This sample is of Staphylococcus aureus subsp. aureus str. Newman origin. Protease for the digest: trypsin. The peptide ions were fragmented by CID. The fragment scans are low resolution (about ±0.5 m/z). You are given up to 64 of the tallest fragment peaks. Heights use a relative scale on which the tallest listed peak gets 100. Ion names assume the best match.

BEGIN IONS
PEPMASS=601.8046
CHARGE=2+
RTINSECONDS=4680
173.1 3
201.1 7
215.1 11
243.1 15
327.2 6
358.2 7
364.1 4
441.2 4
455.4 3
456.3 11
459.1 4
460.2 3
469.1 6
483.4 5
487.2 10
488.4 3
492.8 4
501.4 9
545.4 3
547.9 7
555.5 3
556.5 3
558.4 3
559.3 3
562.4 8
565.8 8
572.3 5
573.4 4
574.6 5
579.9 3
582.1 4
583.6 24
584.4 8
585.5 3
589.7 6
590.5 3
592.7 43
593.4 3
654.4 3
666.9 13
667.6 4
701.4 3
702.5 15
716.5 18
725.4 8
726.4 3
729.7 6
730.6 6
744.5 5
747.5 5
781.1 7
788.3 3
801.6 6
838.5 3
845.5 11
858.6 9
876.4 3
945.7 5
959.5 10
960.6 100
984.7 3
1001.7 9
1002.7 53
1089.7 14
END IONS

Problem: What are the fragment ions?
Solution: y3 +TAK(+8) at 327.2, y4 +E at 456.3, y6 +LF at 716.5, y7 +E at 845.5, y8 +D at 960.6, y9 +E at 1089.7, y9(2+) at 545.4, b2 +IE at 243.1, b3 +D at 358.2, b4 +E at 487.2, b6 +LF at 747.5, b7 +E at 876.4, b4-H2O at 469.1, b7-H2O at 858.6, b8-H2O at 959.5, a2 at 215.1, precursor-H2O(2+) at 592.7

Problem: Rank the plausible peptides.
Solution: {"IEDELFETAK(+8)": "confident"}

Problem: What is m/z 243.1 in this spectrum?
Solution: The ion b2 accounts for m/z 243.1: the first 2 residues (IE), charge 1+.

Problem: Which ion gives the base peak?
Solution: That peak, m/z 960.6, is y8: the last 8 residues (DELFETAK), charge 1+.

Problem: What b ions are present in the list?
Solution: b2, b3, b4, b6 and b7.